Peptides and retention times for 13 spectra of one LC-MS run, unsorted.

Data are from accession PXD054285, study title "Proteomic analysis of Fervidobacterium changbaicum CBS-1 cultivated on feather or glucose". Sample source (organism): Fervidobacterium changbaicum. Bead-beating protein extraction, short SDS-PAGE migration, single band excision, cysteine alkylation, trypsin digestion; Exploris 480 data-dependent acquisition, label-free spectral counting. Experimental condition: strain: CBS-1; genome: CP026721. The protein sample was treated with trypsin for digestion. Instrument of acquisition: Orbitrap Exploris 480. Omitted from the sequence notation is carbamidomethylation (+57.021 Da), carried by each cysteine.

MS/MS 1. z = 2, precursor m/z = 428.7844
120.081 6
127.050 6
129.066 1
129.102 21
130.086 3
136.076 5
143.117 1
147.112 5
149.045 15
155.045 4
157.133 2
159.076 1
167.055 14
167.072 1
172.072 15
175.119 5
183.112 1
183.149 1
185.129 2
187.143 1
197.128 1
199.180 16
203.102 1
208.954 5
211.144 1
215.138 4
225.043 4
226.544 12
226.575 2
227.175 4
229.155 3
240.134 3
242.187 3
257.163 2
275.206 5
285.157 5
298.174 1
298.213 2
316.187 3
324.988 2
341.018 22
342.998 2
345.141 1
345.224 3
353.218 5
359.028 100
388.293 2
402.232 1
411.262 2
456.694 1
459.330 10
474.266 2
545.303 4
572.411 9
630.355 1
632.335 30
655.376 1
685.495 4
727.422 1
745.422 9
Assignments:
y1 +K	147.112
y2 +K	275.206
y3 +L	388.293
y4 +A	459.330
y5 +I	572.411
y6 +L	685.495
b2 +GN	172.072
b3 +L	285.157
y1-H2O	129.102
y1-NH3	130.086
b2-NH3	155.045
a3	257.163
Top hit: GNLIALKK
Confidence: high, 99%
Also possible: n/a
RT: 37.1 min

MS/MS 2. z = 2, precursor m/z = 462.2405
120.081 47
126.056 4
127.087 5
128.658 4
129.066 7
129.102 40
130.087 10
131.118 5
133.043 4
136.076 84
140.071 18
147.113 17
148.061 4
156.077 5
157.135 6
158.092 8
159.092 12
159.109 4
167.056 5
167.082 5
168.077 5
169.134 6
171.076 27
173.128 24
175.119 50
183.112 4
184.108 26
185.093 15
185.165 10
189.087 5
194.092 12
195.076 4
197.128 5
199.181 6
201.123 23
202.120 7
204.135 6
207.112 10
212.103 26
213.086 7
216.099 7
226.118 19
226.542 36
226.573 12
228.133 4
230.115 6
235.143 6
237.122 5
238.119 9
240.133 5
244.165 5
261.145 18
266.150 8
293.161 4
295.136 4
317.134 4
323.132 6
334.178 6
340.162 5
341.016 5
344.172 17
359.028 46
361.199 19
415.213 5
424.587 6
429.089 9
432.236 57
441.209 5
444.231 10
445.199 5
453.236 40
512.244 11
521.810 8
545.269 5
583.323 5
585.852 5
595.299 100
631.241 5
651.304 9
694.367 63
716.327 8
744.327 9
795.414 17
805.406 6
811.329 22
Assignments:
y1 +R	175.119
y2 +W	361.199
y3 +A	432.236
y4 +Y	595.299
y5 +V	694.367
y6 +T	795.414
b2 +QT	230.115
y1-NH3	158.092
y2-NH3	344.172
y3-NH3	415.213
b2-H2O	212.103
b2-NH3	213.086
b5-H2O	545.269
a2	202.120
parent-H2O(2+)	453.236
int. TV-CO	173.128
int. TV-H2O	183.112
int. TV	201.123
int. VYA	334.178
imm Y	136.076
imm W	159.092
Top hit: QTVYAWR
Confidence: high, 99%
Also possible: n/a
RT: 42.3 min

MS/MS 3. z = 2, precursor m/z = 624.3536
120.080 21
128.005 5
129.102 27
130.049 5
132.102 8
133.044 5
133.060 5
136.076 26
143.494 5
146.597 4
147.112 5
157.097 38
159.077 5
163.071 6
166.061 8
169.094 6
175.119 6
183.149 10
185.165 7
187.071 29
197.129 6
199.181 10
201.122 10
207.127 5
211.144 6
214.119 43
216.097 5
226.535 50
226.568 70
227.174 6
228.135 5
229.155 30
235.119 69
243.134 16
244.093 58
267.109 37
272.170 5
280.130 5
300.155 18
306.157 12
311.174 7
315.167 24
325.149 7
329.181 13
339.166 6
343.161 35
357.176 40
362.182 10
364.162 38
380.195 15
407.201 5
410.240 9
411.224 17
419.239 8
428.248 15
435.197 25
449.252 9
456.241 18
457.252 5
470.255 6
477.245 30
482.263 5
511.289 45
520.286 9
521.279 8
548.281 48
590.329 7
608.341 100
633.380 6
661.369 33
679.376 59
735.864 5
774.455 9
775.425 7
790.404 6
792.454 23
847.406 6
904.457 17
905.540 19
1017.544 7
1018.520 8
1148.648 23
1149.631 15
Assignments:
y1 +L	132.102
y4 +HEI	511.289
y5 +P	608.341
y6 +A	679.376
y7 +I	792.454
y8 +L	905.540
b2 +VG	157.097
b3 +G	214.119
b4 +E	343.161
b5 +L	456.241
y2-H2O	227.174
y5-H2O	590.329
y6-H2O	661.369
y7-H2O	774.455
b4-H2O	325.149
a2	129.102
a4	315.167
a5	428.248
int. GGE	244.093
int. GEL	300.155
int. APH	306.157
int. GGEL	357.176
int. HEI-H2O	362.182
int. PHE	364.162
int. HEI	380.195
int. IAPH	419.239
int. APHE	435.197
int. PHEI	477.245
Top hit: VGGELIAPHEIL
Confidence: high, 99%
Also possible: n/a
RT: 73.7 min

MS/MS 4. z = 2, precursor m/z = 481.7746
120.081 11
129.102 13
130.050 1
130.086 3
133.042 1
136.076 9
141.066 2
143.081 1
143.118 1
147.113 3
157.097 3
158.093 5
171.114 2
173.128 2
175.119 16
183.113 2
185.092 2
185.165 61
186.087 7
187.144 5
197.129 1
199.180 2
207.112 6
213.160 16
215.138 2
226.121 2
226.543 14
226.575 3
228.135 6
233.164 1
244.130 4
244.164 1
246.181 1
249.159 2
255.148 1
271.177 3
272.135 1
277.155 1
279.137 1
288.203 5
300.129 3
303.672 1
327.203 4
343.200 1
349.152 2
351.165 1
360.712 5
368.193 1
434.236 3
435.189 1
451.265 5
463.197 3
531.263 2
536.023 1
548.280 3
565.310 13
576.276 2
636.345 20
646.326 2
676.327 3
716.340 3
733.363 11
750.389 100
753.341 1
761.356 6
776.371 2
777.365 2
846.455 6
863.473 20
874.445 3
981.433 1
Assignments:
y1 +R	175.119
y2 +L	288.203
y3 +Y	451.265
y4 +N	565.310
y5 +A	636.345
y6 +N	750.389
y7 +L	863.473
b2 +VL	213.160
b3 +N	327.203
y1-NH3	158.093
y2-NH3	271.177
y3-NH3	434.236
y4-NH3	548.280
y6-NH3	733.363
a2	185.165
int. NA	186.087
int. LN	228.135
int. YL-CO	249.159
int. YL	277.155
int. NAN	300.129
int. ANY	349.152
int. NANY	463.197
imm Y	136.076
Top hit: VLNANYLR
Confidence: high, 99%
Also possible: n/a
RT: 42.3 min

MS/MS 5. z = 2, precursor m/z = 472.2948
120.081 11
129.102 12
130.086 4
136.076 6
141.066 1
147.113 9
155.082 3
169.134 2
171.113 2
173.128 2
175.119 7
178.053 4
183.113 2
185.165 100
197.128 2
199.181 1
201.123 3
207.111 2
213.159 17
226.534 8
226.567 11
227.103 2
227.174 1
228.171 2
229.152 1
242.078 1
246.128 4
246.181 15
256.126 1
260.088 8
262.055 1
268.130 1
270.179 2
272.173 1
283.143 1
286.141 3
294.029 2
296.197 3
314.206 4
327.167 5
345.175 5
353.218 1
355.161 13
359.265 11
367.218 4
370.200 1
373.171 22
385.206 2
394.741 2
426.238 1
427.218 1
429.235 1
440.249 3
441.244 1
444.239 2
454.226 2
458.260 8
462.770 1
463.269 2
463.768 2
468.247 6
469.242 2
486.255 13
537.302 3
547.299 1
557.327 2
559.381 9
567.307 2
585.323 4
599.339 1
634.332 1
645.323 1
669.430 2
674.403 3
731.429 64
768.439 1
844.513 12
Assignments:
y1 +K	147.113
y2 +V	246.181
y3 +I	359.265
y5 +SI	559.381
y6 +D	674.403
y7 +G	731.429
y8 +I	844.513
b2 +VI	213.159
b3 +G	270.179
b4 +D	385.206
b6 +SI	585.323
y1-H2O	129.102
y1-NH3	130.086
y2-H2O	228.171
y2-NH3	229.152
b5-H2O	454.226
b6-H2O	567.307
a2	185.165
a6	557.327
int. IG	171.113
int. SI-CO	173.128
int. SI-H2O	183.113
int. II-CO	199.181
int. SI	201.123
int. II	227.174
int. GDS-H2O	242.078
int. GDS	260.088
int. IGD	286.141
int. SII-H2O	296.197
int. SII	314.206
int. IGDS	373.171
int. DSII	429.235
Top hit: VIGDSIIVK
Confidence: high, 99%
Also possible: n/a
RT: 51.8 min

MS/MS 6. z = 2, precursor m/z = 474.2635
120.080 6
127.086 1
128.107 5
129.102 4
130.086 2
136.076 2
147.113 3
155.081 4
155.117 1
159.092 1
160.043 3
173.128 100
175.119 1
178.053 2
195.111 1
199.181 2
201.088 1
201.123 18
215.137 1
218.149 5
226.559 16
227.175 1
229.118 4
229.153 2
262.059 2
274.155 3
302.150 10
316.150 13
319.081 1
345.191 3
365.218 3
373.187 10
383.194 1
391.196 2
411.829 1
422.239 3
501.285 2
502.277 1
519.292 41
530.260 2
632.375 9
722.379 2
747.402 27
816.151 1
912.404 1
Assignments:
y1 +K	147.113
y2 +A	218.149
y3 +F	365.218
y4 +G	422.239
y5 +P	519.292
y6 +L	632.375
y7 +D	747.402
b2 +SI	201.123
b3 +D	316.150
y1-H2O	129.102
y1-NH3	130.086
a2	173.128
int. PG-CO	127.086
int. PG	155.081
int. ID	229.118
int. PGF	302.150
int. PGFA	373.187
int. DLPG	383.194
imm F	120.080
Top hit: SIDLPGFAK
Confidence: high, 99%
Also possible: n/a
RT: 67.8 min

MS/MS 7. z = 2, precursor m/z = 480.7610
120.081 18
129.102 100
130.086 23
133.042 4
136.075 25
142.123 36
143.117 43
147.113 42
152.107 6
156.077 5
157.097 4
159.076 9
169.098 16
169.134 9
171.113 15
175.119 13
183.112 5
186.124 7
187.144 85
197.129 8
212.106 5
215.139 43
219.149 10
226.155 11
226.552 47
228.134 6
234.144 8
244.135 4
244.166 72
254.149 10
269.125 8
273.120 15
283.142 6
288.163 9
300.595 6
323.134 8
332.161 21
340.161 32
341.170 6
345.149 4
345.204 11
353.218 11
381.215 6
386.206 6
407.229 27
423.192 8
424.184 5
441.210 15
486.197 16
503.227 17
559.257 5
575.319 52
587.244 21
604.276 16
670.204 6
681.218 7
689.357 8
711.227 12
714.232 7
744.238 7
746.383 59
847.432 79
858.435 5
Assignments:
y1 +K	147.113
y2 +P	244.166
y3 +Y	407.229
y5 +PA	575.319
y5(2+)	288.163
y6 +N	689.357
y7 +G	746.383
y8 +T	847.432
b2 +IT	215.139
b4 +GN	386.206
y1-H2O	129.102
y1-NH3	130.086
y2-H2O	226.155
b2-H2O	197.129
b3-H2O	254.149
a2	187.144
int. TG	159.076
int. PA	169.098
int. GNP	269.125
int. TGN	273.120
int. NPA	283.142
int. PAY	332.161
int. GNPA	340.161
imm Y	136.075
Top hit: ITGNPAYPK
Confidence: high, 99%
Also possible: n/a
RT: 21.9 min

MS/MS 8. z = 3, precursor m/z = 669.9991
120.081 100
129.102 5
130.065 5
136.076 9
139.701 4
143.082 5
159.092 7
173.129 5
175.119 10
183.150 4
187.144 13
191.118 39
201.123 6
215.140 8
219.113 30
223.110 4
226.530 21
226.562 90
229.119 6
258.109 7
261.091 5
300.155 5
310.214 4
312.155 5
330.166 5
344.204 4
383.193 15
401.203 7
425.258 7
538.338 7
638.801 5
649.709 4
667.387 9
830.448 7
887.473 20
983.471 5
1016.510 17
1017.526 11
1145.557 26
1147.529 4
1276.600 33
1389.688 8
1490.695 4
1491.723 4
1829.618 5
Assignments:
y1 +R	175.119
y3 +IH	425.258
y4 +L	538.338
y5 +E	667.387
y6 +Y	830.448
y7 +G	887.473
y8 +E	1016.510
y9 +E	1145.557
y10 +M	1276.600
y10(2+)	638.801
y11 +I	1389.688
b2 +FA	219.113
a2	191.118
int. AA	143.082
int. LT-CO	187.144
int. DL-CO	201.123
int. LT	215.140
int. DL	229.119
int. AAD	258.109
int. ME	261.091
int. ADL	300.155
int. DLT-H2O	312.155
int. DLT	330.166
int. ADLT	401.203
imm F	120.081
imm Y	136.076
Top hit: FAADLTIMEEGYELIHR
Confidence: high, 99%
Also possible: n/a
RT: 97.5 min

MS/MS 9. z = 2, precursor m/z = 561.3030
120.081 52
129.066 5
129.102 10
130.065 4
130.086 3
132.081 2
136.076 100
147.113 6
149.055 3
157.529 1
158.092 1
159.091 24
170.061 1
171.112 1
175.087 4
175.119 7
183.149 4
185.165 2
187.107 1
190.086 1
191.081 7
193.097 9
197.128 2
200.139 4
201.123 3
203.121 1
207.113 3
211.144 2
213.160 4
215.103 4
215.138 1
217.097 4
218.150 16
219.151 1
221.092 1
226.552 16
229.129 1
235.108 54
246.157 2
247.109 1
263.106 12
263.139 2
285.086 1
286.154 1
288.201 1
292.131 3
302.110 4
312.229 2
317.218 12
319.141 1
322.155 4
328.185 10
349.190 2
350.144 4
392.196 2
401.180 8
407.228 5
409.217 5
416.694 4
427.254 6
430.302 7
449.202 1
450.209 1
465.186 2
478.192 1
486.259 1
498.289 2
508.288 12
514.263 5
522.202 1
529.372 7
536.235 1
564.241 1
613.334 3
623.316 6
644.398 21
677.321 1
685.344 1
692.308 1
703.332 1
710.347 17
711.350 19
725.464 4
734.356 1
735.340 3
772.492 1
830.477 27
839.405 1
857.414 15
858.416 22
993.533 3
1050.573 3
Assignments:
y1 +K	147.113
y2 +A	218.150
y3 +V	317.218
y4 +L	430.302
y5 +V	529.372
y6 +D	644.398
y7 +W	830.477
y8 +Y	993.533
b2 +AG	129.066
b3 +Y	292.131
b6 +WDV	692.308
y1-H2O	129.102
y1-NH3	130.086
y2-H2O	200.139
y2-NH3	201.123
y7-NH3(2+)	407.228
int. VLV	312.229
int. DVL	328.185
int. WDV	401.180
int. DVLV	427.254
int. WDVL	514.263
int. GYWD	522.202
imm Y	136.076
imm W	159.091
Top hit: AGYWDVLVAK
Confidence: high, 99%
Also possible: n/a
RT: 79.2 min

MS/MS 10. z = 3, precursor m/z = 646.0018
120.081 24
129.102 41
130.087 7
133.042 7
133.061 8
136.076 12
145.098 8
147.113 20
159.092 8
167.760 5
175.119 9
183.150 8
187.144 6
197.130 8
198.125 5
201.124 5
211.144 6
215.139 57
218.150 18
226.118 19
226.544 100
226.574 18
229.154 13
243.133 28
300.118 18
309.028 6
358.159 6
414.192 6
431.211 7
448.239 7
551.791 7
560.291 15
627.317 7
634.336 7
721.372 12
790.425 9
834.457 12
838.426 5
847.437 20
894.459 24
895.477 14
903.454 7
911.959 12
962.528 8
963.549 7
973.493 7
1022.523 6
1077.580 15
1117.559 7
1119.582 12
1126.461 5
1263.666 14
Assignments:
y1 +K	147.113
y2 +A	218.150
y6	634.336
y7 +S	721.372
y8 +I	834.457
y10 +DK	1077.580
y11 +W	1263.666
y15(2+)	847.437
y16(2+) +E	911.959
b2 +LE	243.133
b3 +D	358.159
y1-H2O	129.102
y1-NH3	130.087
y2-NH3	201.124
y15-H2O(2+)	838.426
y16-NH3(2+)	903.454
a2	215.139
imm W	159.092
Top hit: LEDTTLWDKISSETVAK
Confidence: high, 99%
Also possible: n/a
RT: 75.7 min

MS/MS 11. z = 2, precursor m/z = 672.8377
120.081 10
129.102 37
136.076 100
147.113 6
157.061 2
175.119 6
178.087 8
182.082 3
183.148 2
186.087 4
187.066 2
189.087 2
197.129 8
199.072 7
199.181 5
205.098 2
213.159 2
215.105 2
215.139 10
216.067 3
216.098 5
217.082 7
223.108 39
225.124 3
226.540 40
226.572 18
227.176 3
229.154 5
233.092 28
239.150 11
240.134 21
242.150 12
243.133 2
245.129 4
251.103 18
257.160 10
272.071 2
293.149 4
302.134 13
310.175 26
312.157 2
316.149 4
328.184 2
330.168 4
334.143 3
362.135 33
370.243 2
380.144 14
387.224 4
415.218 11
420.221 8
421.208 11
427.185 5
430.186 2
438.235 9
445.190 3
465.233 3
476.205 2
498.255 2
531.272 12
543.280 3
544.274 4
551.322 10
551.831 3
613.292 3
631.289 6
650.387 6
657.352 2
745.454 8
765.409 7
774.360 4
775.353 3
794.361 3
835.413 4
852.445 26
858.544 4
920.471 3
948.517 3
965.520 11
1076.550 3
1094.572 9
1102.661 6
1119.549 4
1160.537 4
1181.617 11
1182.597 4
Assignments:
y1 +Y	182.082
y2 +K	310.175
y3 +Q	438.235
y4 +I	551.322
y5 +V	650.387
y6 +D	765.409
y7 +S	852.445
y8 +I	965.520
y9 +E	1094.572
y10 +S	1181.617
b2 +YS	251.103
b3 +E	380.144
b7	794.361
y2-NH3	293.149
y3-H2O	420.221
y3-NH3	421.208
y7-NH3	835.413
y8-NH3	948.517
y9-H2O	1076.550
b2-H2O	233.092
b3-H2O	362.135
a2	223.108
int. SE-CO	189.087
int. SE-H2O	199.072
int. VI	213.159
int. EI-CO	215.139
int. SE	217.082
int. EI-H2O	225.124
int. IQ	242.150
int. EI	243.133
int. QK	257.160
int. SDV	302.134
int. SEI-H2O	312.157
int. ISD	316.149
int. DVI	328.184
int. SEI	330.168
int. IQK	370.243
int. ISDV	415.218
int. EISD	445.190
imm Y	136.076
Top hit: YSEISDVIQKY
Confidence: high, 99%
Also possible: n/a
RT: 66.8 min

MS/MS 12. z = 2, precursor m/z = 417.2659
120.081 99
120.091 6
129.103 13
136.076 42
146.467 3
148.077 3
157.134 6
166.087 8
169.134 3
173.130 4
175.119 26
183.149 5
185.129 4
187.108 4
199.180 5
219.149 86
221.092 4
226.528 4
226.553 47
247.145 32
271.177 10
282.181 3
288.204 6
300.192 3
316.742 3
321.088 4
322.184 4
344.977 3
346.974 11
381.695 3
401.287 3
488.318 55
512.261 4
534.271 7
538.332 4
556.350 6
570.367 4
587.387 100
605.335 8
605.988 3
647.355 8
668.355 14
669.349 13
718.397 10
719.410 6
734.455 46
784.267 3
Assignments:
y1 +R	175.119
y2 +I	288.204
y3 +L	401.287
y4 +S	488.318
y5 +V	587.387
y6 +F	734.455
b2 +VF	247.145
y2-NH3	271.177
a2	219.149
int. VS	187.108
int. VSL-H2O	282.181
int. VSL	300.192
imm F	120.081
Top hit: VFVSLIR
Confidence: high, 99%
Also possible: n/a
RT: 64.4 min

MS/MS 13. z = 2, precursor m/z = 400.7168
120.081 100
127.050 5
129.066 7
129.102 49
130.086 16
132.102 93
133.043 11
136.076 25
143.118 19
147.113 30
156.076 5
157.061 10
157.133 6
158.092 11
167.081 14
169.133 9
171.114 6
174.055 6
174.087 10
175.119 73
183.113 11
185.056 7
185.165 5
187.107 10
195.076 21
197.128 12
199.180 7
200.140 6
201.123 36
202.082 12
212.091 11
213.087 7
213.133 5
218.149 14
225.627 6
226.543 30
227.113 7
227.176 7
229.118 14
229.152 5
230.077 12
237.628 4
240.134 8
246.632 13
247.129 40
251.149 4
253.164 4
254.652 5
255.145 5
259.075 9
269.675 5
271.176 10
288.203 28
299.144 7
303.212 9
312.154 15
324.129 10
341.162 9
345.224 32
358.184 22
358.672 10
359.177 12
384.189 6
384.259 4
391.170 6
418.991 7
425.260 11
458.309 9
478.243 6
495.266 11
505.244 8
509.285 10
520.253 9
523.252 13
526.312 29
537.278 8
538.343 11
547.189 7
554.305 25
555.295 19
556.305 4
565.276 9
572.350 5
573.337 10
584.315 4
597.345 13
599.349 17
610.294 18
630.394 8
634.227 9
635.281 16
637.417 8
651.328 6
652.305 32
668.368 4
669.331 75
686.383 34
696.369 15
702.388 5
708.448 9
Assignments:
y1 +L	132.102
y2 +D	247.129
y5 +RPV	599.349
y6 +S	686.383
b2 +NS	202.082
b3 +R	358.184
b5 +PV	554.305
b6 +D	669.331
y2-H2O	229.118
y6-H2O	668.368
b2-NH3	185.056
b5-NH3	537.278
b6-NH3	652.305
a2	174.087
a5	526.312
int. PVD	312.154
Top hit: NSRPVDL
Confidence: fairly high, 95%
Also possible: n/a
RT: 26.1 min